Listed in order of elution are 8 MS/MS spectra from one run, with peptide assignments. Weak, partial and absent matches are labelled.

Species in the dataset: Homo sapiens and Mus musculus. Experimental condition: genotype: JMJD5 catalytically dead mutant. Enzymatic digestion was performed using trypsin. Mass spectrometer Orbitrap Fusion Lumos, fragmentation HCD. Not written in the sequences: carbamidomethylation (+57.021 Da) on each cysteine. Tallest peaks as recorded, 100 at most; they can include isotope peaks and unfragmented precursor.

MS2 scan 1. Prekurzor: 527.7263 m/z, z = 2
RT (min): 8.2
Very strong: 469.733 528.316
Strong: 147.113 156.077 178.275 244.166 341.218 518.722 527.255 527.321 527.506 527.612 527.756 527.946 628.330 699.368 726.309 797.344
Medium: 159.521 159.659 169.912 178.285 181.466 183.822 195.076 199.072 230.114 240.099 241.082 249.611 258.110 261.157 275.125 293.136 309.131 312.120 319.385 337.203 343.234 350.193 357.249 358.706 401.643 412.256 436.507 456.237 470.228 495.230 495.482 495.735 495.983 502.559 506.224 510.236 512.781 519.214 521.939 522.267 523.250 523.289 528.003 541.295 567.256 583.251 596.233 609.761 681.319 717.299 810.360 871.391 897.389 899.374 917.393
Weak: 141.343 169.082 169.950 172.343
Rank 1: QEASES(+79.97)PVK, confident
Labelled peaks:
- 797.344: y7
- 726.309: y6
- 518.722: precursor-H2O++
- 147.113: y1
- 699.368: y7-H3PO4
- 628.330: y6-H3PO4
- 343.234: y3
- 241.082: b2-NH3
- 312.120: b3-NH3
- 541.295: y5-H3PO4
- 810.360: b8-H3PO4
- 510.236: y4
- 412.256: y4-H3PO4
- 519.214: precursor-NH3++
- 230.114: a2
- 240.099: b2-H2O
- 258.110: b2

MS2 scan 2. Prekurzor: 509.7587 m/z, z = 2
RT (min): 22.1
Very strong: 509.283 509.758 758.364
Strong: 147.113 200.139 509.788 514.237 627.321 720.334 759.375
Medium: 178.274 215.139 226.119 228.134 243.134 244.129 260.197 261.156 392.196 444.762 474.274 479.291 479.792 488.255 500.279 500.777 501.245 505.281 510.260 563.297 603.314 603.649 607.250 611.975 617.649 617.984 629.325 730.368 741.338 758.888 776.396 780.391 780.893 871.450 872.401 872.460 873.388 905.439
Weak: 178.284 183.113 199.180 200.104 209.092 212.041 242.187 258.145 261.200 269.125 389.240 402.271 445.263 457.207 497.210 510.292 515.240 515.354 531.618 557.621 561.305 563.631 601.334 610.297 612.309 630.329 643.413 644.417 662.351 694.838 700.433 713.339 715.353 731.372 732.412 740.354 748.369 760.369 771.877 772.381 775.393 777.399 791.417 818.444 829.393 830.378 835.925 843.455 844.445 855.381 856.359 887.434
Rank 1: (+43.01)-ARGADLMNK, probable
Labelled peaks:
- 758.364: b7
- 509.758: precursor++
- 514.237: b5
- 627.321: b6
- 147.113: y1
- 261.156: y2
- 730.368: a7
- 501.245: precursor-NH3++
- 488.255: y4-NH3
- 244.129: y2-NH3
- 872.401: b8
- 505.281: y4
- 510.260: precursor++ M+1
- 741.338: b7-NH3
- 392.196: y3
- 610.297: b6-NH3
- 740.354: b7-H2O
- 855.381: b8-NH3
- 748.369: y7
- 497.210: b5-NH3
- 515.240: b5 M+1
- 731.372: a7 M+1
- 887.434: y8-NH3

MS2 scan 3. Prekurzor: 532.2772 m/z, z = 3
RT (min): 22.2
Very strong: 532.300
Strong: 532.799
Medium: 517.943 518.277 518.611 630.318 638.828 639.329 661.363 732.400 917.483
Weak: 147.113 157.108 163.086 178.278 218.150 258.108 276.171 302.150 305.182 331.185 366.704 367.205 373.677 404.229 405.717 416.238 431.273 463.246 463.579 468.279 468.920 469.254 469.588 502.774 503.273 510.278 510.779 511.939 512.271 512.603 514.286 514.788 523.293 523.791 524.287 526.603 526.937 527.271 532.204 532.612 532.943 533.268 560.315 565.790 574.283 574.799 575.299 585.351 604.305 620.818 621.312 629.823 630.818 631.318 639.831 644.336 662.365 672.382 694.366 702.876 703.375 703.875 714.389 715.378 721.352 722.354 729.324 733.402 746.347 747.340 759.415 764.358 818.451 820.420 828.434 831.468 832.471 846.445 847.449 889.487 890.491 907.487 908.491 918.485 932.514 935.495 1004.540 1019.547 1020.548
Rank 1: (+43.01)-FKQESTVATERQK, probable
Labelled peaks:
- 732.400: y6
- 638.828: y11++
- 661.363: y5
- 630.318: y11-NH3++
- 639.329: y11++ M+1
- 702.876: y12++
- 629.823: y11-H2O++
- 733.402: y6 M+1
- 630.818: y11-NH3++ M+1
- 468.920: y12+++
- 147.113: y1
- 574.799: y10++
- 703.375: y12++ M+1
- 366.704: y6++
- 469.254: y12+++ M+1
- 831.468: y7
- 662.365: y5 M+1
- 526.603: precursor-NH3+++
- 526.937: precursor-NH3+++ M+1
- 639.831: y11++ M+2
- 560.315: y4
- 510.278: y9++
- 575.299: y10++ M+1
- 331.185: y5++
- 163.086: a1
- 1019.547: y9
- 431.273: y3
- 416.238: y7++
- 746.347: b6-H2O
- 714.389: y6-H2O
- 715.378: y6-NH3
- 565.790: y10-H2O++
- 832.471: y7 M+1
- 932.514: y8
- 367.205: y6++ M+1
- 764.358: b6
- 703.875: y12++ M+2
- 527.271: precursor-NH3+++ M+2
- 258.108: int QE
- 510.779: y9++ M+1
- 469.588: y12+++ M+2
- 631.318: y11-NH3++ M+2
- 1020.548: y9 M+1
- 373.677: b6-H2O++
- 302.150: b2-NH3
- 644.336: y5-NH3
- 694.366: y12-NH3++

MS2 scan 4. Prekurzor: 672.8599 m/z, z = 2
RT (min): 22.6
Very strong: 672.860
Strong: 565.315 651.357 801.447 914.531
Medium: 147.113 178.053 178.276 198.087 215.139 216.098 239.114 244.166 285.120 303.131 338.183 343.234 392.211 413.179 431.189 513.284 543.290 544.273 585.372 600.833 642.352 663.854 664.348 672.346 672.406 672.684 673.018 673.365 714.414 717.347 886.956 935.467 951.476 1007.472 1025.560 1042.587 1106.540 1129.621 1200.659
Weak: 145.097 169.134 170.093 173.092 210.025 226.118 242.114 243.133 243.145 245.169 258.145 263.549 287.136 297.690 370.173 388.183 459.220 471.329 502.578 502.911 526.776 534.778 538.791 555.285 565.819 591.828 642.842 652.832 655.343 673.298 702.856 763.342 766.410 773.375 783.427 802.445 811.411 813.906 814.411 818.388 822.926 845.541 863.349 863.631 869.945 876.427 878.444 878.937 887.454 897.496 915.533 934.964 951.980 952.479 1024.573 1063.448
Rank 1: (+43.01)-TASQLSENKPVK, probable
Labelled peaks:
- 672.860: precursor++
- 801.447: y7
- 914.531: y8
- 565.315: y10++
- 343.234: y3
- 673.365: precursor++ M+1
- 198.087: b2-H2O
- 1129.621: y10
- 600.833: y11++
- 147.113: y1
- 431.189: b4
- 1042.587: y9
- 664.348: precursor-NH3++
- 714.414: y6
- 544.273: b5
- 216.098: b2
- 585.372: y5
- 285.120: b3-H2O
- 413.179: b4-H2O
- 1200.659: y11
- 663.854: precursor-H2O++
- 303.131: b3
- 1025.560: y9-NH3
- 513.284: y9-NH3++
- 471.329: y4
- 915.533: y8 M+1
- 591.828: y11-H2O++
- 1024.573: y9-H2O
- 287.136: int ASQ
- 897.496: y8-NH3
- 802.445: y7 M+1
- 565.819: y10++ M+1
- 459.220: int SENK
- 243.145: int NK

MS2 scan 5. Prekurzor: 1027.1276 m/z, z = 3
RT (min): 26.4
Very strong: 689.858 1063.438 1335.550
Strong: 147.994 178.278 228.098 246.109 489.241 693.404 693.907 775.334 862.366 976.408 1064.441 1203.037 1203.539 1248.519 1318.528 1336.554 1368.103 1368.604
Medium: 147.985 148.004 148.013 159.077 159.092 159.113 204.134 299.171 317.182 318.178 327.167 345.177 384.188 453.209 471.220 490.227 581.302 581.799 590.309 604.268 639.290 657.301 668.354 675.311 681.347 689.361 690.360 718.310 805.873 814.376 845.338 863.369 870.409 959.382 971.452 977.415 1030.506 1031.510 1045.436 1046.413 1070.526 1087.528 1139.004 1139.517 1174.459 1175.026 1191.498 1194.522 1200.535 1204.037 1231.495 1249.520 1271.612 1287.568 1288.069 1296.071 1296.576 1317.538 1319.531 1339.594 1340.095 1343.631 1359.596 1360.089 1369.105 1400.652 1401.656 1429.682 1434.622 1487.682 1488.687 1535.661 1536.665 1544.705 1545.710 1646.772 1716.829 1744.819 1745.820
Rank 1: TGSVGSWGAARGPSGTDTVSGQSNSGNN(+0.98)GNNGK, probable
Labelled peaks:
- 1335.550: y14
- 1063.438: y11
- 1368.604: y29++ M+1
- 1248.519: y13
- 1368.103: y29++
- 862.366: y9
- 228.098: b3-H2O
- 1336.554: y14 M+1
- 976.408: y10
- 1203.037: y26++
- 489.241: y5
- 246.109: b3
- 775.334: y8
- 1318.528: y14-NH3
- 1203.539: y26++ M+1
- 1064.441: y11 M+1
- 1030.506: b11
- 327.167: b4-H2O
- 604.268: y6
- 1544.705: b17
- 1046.413: y11-NH3
- 317.182: a4
- 1296.576: b28++ M+1
- 1249.520: y13 M+1
- 1369.105: y29++ M+2
- 1359.596: y29-NH3++
- 1360.089: y29-NH3++ M+1
- 814.376: b18-H2O++
- 204.134: y2
- 159.077: b2
- 1296.071: b28++
- 1340.095: y28++ M+1
- 657.301: b7-H2O
- 1745.820: b19 M+1
- 1434.622: y15
- 1545.710: b17 M+1
- 471.220: b6-H2O
- 1191.498: y12
- 318.178: y3
- 1339.594: y28++
- 977.415: y10 M+1
- 1231.495: y13-NH3
- 1535.661: y16
- 384.188: b5-H2O
- 1744.819: b19
- 1204.037: y26++ M+2
- 1319.531: y14-NH3 M+1
- 1287.568: b28-NH3++
- 1087.528: b12
- 1288.069: b28-NH3++ M+1
- 1317.538: y14-H2O
- 1031.510: b11 M+1
- 1536.665: y16 M+1
- 345.177: b4
- 959.382: y10-NH3
- 1716.829: a19
- 1194.522: y26-NH3++
- 159.092: Imm-W
- 1139.004: y24++
- 1429.682: b16
- 1271.612: b14
- 845.338: y9-NH3
- 675.311: b7
- 863.369: y9 M+1
- 718.310: y7
- 1045.436: y11-H2O

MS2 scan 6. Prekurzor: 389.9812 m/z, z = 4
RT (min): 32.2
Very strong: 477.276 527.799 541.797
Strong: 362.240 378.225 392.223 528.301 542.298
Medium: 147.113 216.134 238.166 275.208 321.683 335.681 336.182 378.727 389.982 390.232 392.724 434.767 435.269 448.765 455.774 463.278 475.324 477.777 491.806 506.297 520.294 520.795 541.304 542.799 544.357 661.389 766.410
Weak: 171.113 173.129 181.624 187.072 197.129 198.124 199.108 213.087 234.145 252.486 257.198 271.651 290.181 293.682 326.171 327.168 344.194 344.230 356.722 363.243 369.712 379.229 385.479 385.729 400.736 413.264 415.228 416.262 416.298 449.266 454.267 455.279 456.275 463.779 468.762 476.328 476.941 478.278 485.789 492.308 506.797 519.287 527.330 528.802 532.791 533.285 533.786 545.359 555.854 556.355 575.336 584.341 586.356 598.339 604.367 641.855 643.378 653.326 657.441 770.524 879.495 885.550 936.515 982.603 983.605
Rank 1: MNSIKPDLIQLRK selected as M+1, probable
Labelled peaks:
- 434.767: y7-NH3++
- 544.357: y4
- 147.113: y1
- 491.806: y8++
- 435.269: y7-NH3++ M+1
- 982.603: y8
- 492.308: y8++ M+1
- 657.441: y5
- 416.298: y3
- 545.359: y4 M+1
- 555.854: y9++
- 983.605: y8 M+1
- 527.330: y4-NH3
- 770.524: y6
- 885.550: y7
- 556.355: y9++ M+1

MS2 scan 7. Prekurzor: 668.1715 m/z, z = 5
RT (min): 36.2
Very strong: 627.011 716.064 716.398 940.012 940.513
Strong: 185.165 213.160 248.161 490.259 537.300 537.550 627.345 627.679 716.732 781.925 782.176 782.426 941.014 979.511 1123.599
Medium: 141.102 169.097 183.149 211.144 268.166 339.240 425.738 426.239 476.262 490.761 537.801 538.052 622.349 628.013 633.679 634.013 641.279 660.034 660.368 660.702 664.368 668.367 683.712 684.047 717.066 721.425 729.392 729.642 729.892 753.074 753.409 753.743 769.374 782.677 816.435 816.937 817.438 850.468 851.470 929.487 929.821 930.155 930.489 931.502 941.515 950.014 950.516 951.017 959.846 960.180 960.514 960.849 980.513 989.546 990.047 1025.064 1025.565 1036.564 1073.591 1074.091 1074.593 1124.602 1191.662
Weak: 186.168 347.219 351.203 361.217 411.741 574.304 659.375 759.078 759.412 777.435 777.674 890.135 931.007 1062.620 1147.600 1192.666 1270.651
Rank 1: VLPIKPADVEEPAVPQTPRVASIQGRPQDTK, probable
Labelled peaks:
- 940.012: y17++
- 940.513: y17++ M+1
- 716.398: y20+++ M+1
- 716.064: y20+++
- 627.011: y17+++
- 185.165: a2
- 627.345: y17+++ M+1
- 716.732: y20+++ M+2
- 941.014: y17++ M+2
- 248.161: y2
- 213.160: b2
- 627.679: y17+++ M+2
- 1073.591: y20++
- 169.097: int PA
- 1074.091: y20++ M+1
- 929.487: y8
- 268.166: int PAV
- 660.034: y18+++
- 660.368: y18+++ M+1
- 717.066: y20+++ M+3
- 339.240: int PIK
- 1074.593: y20++ M+2
- 183.149: int LP-CO
- 941.515: y17++ M+3
- 1191.662: b11
- 990.047: y18++ M+1
- 641.279: int PADVEE
- 989.546: y18++
- 684.047: y19+++ M+1
- 683.712: y19+++
- 930.489: y8 M+1
- 1025.064: y19++
- 1025.565: y19++ M+1
- 211.144: int LP
- 141.102: int PA-CO
- 660.702: y18+++ M+2
- 931.502: y17-H2O++ M+1
- 628.013: y17+++ M+3
- 1192.666: b11 M+1
- 1062.620: b10
- 186.168: a2 M+1
- 931.007: y17-H2O++
- 759.078: y21+++
- 759.412: y21+++ M+1

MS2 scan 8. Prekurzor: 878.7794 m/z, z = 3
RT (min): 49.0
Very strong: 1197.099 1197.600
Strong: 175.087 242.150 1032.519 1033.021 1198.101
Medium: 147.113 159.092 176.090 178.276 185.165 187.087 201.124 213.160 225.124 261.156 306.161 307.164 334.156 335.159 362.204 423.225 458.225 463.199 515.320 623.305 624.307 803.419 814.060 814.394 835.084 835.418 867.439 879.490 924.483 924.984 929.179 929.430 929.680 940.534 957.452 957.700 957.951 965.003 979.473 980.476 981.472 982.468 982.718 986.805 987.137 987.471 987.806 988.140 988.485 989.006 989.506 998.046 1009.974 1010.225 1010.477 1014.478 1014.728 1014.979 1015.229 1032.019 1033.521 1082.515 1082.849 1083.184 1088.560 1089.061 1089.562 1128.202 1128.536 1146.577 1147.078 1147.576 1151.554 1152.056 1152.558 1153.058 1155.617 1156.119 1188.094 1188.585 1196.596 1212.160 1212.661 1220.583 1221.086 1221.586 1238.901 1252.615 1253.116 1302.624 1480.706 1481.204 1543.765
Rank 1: LQTDISELEN(+0.98)RELLEQVAEFEK, possible; or LQTDISELENRELLEQVAEFEK selected as M+1, unlikely
Labelled peaks for the leading candidate:
- 1197.099: y20++
- 1197.600: y20++ M+1
- 1032.519: y17++
- 1198.101: y20++ M+2
- 242.150: b2
- 1033.021: y17++ M+1
- 1146.577: y19++
- 1089.061: y18++
- 1147.078: y19++ M+1
- 1089.562: y18++ M+1
- 225.124: b2-NH3
- 423.225: y3
- 1252.615: y21-NH3++
- 989.006: y16++
- 623.305: y5
- 1253.116: y21-NH3++ M+1
- 1033.521: y17++ M+2
- 1188.585: y20-H2O++ M+1
- 980.476: y16-NH3++
- 924.483: y15++
- 1188.094: y20-H2O++
- 924.984: y15++ M+1
- 147.113: y1
- 1147.576: y19++ M+2
- 979.473: y8
- 989.506: y16++ M+1
- 624.307: y5 M+1
- 458.225: b4
- 803.419: y13++